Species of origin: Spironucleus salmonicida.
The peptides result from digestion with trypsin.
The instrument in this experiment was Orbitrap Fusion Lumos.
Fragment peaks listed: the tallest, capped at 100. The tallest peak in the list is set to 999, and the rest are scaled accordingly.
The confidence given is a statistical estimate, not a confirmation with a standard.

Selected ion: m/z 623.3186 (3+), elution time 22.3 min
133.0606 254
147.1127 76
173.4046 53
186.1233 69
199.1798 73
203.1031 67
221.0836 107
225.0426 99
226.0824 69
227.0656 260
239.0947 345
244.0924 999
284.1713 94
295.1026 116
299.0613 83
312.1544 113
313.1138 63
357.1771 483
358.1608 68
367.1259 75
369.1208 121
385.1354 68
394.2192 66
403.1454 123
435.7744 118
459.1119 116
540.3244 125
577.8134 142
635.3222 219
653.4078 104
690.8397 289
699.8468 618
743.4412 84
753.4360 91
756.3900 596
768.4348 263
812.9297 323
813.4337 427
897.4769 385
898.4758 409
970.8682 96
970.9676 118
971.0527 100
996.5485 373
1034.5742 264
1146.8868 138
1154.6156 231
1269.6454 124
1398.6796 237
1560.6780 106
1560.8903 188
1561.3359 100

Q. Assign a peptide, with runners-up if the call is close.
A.
  DQLIEDSAVEDIKQHK - 99%

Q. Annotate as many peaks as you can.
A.
147.1127  y1
284.1713  y2
540.3244  y4
653.4078  y5
768.4348  y6
897.4769  y7
996.5485  y8
1154.6156  y10
577.8134  y10++
1269.6454  y11
635.3222  y11++
1398.6796  y12
699.8468  y12++
756.3900  y13++
812.9297  y14++
244.0924  b2
357.1771  b3
394.2192  y3-H2O
690.8397  y12-H2O++
226.0824  b2-H2O
227.0656  b2-NH3
358.1608  internal-IED
403.1454  internal-EDSA
813.4337  y14++ isotope
898.4758  y7 isotope

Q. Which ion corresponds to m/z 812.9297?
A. m/z 812.9297 is y14++: the last 14 residues (LIEDSAVEDIKQHK), charge 2+.

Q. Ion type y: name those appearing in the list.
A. y1, y2, y4, y5, y6, y7, y8, y10, y11, y12, y13 and y14.